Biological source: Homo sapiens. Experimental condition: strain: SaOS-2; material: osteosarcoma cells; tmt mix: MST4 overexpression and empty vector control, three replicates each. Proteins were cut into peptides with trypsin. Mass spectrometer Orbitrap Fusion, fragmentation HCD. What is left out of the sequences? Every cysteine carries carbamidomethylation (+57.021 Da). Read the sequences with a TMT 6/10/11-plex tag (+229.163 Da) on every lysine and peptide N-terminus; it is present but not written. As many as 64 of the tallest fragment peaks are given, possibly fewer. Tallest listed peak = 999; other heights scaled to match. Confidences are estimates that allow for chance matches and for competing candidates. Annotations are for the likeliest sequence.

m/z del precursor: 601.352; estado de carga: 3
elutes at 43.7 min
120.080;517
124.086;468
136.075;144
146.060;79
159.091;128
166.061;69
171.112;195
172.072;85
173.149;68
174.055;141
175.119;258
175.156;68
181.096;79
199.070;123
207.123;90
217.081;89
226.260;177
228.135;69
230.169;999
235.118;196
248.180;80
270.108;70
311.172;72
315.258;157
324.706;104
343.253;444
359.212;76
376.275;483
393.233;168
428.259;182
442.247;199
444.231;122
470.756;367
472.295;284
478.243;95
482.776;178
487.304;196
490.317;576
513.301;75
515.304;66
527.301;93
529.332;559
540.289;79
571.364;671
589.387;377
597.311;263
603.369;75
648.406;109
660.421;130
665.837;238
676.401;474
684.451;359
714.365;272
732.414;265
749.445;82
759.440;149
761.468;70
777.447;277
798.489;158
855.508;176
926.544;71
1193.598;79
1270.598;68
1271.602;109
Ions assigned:
mz,ion
376.275,y(1) +K
490.317,y(2) +N
589.387,y(3) +V
660.421,y(4) +A
761.468,y(5) +T
359.212,b(1) +E
472.295,b(2) +L
571.364,b(3) +V
684.451,b(4) +L
798.489,b(5) +N
855.508,b(6) +G
926.544,b(7) +A
230.169,cleaved tag
Proposed peptide: ELVLNGADTAVNK, very strong, 99%
Modifications: only the fixed ones
Molecular formula: C73[13C]8H138N18[15N]2O25
Calculated monoisotopic mass: 1801.0351 Da
Intensity explained: 33%
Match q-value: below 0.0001
Taxon: Homo sapiens
Observed mass: 1801.034 Da